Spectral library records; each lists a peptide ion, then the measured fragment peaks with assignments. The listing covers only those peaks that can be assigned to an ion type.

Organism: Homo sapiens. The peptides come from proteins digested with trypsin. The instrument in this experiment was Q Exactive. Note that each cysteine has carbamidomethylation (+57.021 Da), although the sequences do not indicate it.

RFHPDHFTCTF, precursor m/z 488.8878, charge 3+
166.086 50 y1
221.122 3 b3^2
249.122 3 y2-H2O
267.133 9 y2
424.208 4 b3-NH3
441.239 33 b3
460.222 5 b7-H2O^2
519.745 20 b8^2
653.317 42 b5
762.377 31 a6
790.373 100 b6
909.446 21 a7
937.441 34 b7
1020.479 45 b8-H2O
Posterior probability: 99%